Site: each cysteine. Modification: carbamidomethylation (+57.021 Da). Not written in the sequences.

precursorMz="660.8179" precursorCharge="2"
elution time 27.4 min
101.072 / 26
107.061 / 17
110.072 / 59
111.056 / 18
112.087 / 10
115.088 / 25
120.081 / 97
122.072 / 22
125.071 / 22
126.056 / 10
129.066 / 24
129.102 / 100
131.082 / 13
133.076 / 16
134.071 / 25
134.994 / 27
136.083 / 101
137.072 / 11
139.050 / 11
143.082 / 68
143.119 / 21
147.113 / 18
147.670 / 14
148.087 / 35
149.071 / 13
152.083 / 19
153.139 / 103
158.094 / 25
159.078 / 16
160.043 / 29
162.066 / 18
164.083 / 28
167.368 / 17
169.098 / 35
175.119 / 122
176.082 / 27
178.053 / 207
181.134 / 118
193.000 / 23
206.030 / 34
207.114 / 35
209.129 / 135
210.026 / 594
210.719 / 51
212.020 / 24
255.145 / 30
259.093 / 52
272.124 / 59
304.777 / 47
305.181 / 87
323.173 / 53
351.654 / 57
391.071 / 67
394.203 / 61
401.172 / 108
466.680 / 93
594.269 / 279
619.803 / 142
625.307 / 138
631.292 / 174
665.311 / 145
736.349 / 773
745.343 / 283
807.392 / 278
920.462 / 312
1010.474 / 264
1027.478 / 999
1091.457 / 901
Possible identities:
1. AAEELAAASSDSAK (99%)
Elemental formula: C53H89N15O24 | Theoretical neutral mass: 1319.6205 Da | Error: +0.6 ppm | Intensity explained: 31% | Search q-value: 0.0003 | Protein match: Uncharacterized protein (CHLRE_12g525150v5, A0A2K3D4C3) | Residues: 173-186 | Species: Chlamydomonas reinhardtii | Order not shown by the fragments: S9-D11, S12-A13
Fragment matches: y1 = 147.113, y3 = 305.181, y6 = 594.269, y7 = 665.311, y8 = 736.349, y9 = 807.392, y10 = 920.462, y13(2+) = 625.307, b2 = 143.082, b3 = 272.124, b4 = 401.172, y1-18 = 129.102, b2-18 = 125.071, a2 = 115.088

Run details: The sample was obtained from Chlamydomonas reinhardtii. Conditions of this sample: material: isolated lipid droplets; treatment: nitrogen starvation; genotype: abhd1-2 knockout. Proteolysis was carried out with trypsin. The measurements were made on Q Exactive HF.